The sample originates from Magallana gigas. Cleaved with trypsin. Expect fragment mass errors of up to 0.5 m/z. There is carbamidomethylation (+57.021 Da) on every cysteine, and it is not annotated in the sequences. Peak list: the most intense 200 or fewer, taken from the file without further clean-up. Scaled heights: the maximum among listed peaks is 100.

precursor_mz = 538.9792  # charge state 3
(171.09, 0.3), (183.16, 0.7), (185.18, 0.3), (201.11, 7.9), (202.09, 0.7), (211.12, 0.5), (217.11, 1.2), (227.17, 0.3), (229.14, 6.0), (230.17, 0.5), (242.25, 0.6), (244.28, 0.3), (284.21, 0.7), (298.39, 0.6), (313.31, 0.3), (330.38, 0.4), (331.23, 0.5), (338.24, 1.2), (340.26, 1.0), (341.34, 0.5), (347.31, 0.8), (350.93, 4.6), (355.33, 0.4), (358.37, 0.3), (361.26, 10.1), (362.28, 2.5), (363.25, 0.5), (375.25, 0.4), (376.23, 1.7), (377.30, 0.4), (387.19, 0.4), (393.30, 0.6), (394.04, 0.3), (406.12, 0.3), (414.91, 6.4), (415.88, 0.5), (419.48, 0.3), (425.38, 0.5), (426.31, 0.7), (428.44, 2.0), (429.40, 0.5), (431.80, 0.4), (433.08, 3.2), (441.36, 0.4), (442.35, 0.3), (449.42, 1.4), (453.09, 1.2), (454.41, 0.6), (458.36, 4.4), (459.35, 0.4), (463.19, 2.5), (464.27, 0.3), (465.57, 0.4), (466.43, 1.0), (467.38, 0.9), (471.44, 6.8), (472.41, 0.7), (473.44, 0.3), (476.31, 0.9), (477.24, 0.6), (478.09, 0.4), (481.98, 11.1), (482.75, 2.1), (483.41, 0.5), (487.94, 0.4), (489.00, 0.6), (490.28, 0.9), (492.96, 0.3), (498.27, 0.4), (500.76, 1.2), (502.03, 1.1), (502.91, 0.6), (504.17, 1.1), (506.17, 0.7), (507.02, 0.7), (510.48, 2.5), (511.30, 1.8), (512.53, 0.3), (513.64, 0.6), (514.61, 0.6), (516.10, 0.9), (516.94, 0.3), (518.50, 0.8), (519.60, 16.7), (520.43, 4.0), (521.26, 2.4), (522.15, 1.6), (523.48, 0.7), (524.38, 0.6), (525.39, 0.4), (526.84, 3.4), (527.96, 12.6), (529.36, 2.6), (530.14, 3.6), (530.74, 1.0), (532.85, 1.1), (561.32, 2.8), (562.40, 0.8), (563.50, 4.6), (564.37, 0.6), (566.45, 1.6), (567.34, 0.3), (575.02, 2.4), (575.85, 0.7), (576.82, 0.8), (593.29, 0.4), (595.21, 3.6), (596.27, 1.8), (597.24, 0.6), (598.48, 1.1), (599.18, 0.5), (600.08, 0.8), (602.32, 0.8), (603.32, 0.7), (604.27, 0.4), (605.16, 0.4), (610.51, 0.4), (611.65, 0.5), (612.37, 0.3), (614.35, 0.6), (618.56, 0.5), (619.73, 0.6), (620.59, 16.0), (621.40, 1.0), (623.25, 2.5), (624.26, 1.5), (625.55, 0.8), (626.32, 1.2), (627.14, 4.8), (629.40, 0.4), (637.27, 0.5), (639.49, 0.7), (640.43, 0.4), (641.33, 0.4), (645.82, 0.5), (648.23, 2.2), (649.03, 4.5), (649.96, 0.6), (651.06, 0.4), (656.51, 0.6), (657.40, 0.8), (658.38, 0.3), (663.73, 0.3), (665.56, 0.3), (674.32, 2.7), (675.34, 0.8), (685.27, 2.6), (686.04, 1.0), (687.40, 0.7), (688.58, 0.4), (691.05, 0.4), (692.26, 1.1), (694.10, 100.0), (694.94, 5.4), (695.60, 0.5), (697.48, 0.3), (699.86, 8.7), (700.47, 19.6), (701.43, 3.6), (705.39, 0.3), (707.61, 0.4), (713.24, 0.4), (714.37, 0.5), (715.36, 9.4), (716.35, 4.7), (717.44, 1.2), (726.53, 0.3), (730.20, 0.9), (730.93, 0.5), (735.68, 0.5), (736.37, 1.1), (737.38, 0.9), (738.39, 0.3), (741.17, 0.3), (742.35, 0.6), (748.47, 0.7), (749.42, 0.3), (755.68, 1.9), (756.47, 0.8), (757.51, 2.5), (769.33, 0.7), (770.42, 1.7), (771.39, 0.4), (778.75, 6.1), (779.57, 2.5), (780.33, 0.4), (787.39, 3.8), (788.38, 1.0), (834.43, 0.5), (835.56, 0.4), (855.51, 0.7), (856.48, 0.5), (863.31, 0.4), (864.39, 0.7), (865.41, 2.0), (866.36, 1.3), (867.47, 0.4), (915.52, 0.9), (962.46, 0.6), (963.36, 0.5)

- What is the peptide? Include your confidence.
  #1 DLFNAIIKPSELVR: 0.99

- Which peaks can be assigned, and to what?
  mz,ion
201.11,a2
229.14,b2
414.91,y7++
458.36,b8++
471.44,y8++
527.96,y9++
561.32,b5
562.40,b5 iso1
563.50,y10++
620.59,y11++
674.32,b6
675.34,b6 iso1
694.10,y12++
700.47,y6
701.43,y6 iso1
787.39,b7
788.38,b7 iso1

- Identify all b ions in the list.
  b2, b5, b6, b7 and b8.

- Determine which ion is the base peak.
  That peak, m/z 694.10, is y12++: the last 12 residues (FNAIIKPSELVR), charge 2+.